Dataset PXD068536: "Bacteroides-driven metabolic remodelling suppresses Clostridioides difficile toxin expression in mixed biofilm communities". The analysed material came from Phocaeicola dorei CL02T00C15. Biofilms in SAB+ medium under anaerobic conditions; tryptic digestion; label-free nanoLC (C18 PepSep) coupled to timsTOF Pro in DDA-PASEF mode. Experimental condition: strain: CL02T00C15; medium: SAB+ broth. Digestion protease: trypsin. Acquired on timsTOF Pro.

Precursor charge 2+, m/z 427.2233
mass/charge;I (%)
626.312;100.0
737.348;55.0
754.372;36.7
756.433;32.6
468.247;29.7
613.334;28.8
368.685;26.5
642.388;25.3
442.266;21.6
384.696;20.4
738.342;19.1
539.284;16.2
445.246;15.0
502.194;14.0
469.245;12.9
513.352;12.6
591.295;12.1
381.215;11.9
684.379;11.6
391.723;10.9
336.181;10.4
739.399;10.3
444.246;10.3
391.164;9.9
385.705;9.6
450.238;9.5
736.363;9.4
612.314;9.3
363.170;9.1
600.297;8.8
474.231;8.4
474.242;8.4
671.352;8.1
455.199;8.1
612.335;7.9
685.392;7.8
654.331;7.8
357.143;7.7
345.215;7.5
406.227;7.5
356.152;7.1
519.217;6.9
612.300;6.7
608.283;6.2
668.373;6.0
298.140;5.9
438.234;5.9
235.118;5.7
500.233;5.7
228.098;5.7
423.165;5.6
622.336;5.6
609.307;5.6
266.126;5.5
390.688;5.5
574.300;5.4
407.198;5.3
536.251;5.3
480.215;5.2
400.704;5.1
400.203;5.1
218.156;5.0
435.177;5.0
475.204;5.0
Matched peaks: y3 +YAK (381.22), y4 +S (468.25), y5 +A (539.28), y6 +S (626.31), y7 +Q (754.37), y4-H2O (450.24), y7-H2O (736.36), y7-NH3 (737.35), y7-H2O 2+ (368.69), b3-NH3 (298.14)
Best match: VQSASYAK
Match confidence: firm, 99%
Runners-up: none
Modified residues: none; Calculated mass: 852.4341 Da; Error: -2.4 ppm; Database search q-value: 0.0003; Stretches of unproven order: Y6-K8